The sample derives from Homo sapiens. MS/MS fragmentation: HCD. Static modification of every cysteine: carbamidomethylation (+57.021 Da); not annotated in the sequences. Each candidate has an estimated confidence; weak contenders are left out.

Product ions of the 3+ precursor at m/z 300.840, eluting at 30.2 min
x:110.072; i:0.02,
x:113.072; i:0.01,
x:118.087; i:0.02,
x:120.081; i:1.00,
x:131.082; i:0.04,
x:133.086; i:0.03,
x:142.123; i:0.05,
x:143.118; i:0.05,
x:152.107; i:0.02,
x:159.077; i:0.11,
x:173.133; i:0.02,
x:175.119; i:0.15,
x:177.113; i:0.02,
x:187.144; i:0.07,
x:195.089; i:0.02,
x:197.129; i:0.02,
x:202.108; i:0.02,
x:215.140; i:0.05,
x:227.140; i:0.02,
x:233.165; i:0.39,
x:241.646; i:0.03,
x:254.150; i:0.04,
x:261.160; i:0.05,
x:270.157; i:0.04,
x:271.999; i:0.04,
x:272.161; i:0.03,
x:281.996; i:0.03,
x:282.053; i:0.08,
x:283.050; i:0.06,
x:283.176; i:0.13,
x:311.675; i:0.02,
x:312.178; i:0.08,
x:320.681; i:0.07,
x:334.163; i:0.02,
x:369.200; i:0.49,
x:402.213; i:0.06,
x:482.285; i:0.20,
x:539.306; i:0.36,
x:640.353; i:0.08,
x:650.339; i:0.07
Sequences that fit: {"FLTGLGHR": 0.99}
PTMs: none; Order not fixed by the main ion series: F1-L2
Fragment matches:
ion	m/z
immonium H	110.072
immonium F	120.081
int(TG-CO)	131.082
int(TG)	159.077
y1	175.119
int(LT-CO)	187.144
int(GH)	195.089
int(LT-H2O)	197.129
int(LT)	215.140
a2	233.165
y4++	241.646
int(LTG-H2O)	254.150
b2	261.160
y5++	270.157
int(LTG)	272.161
y6-H2O++	311.675
y2	312.178
y6++	320.681
y3	369.200
y4	482.285
y5	539.306
y6	640.353